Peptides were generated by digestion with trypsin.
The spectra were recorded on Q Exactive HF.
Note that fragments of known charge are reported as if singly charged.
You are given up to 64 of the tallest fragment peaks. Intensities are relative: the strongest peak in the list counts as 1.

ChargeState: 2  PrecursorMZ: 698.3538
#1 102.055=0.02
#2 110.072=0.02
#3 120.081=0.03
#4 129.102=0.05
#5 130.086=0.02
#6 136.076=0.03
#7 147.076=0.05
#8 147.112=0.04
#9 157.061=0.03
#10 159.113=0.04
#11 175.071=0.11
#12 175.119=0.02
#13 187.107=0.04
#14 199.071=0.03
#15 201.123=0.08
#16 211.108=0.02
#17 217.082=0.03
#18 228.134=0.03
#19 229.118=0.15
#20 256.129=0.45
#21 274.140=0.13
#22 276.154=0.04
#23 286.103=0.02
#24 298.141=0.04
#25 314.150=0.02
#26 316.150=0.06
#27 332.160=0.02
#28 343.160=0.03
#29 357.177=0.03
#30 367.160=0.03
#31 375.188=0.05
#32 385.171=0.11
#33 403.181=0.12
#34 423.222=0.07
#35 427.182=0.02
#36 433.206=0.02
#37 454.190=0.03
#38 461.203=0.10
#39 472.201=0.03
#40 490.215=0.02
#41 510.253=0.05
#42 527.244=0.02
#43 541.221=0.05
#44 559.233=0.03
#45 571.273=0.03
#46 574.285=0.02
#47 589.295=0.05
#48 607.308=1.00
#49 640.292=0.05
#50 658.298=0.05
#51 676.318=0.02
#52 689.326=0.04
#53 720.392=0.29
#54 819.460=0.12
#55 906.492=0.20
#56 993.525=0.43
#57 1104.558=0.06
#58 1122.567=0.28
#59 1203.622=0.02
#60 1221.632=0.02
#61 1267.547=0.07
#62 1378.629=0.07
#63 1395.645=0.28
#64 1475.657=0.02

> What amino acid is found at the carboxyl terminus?
Lysine (K)

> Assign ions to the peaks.
147.11 -> y_1 +K, 276.15 -> y_2 +E, 423.22 -> y_3 +F, 510.25 -> y_4 +S, 607.31 -> y_5 +P, 720.39 -> y_6 +I, 819.46 -> y_7 +V, 906.49 -> y_8 +S, 993.53 -> y_9 +S, 1122.57 -> y_10 +E, 1221.63 -> y_11 +V, 175.07 -> b_2 +SS, 274.14 -> b_3 +V, 403.18 -> b_4 +E, 490.22 -> b_5 +S, 676.32 -> b_7 +SV, 129.10 -> y_1-18, 130.09 -> y_1-17, 589.30 -> y_5-18, 1104.56 -> y_10-18, 1203.62 -> y_11-18, 157.06 -> b_2-18, 256.13 -> b_3-18, 385.17 -> b_4-18, 472.20 -> b_5-18, 559.23 -> b_6-18, 658.30 -> b_7-18, 147.08 -> a_2, 375.19 -> a_4, 159.11 -> internal SV-28, 187.11 -> internal SV, 199.07 -> internal ES-18, 201.12 -> internal VE-28, 211.11 -> internal VE-18, 217.08 -> internal ES, 229.12 -> internal VE, 298.14 -> internal SVE-18, 314.15 -> internal PSF-18, 316.15 -> internal SVE, 332.16 -> internal PSF, 461.20 -> internal PSFE, 102.06 -> E immonium, 120.08 -> F immonium

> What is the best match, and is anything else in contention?
1. SSVESSVIPSFEK (0.99)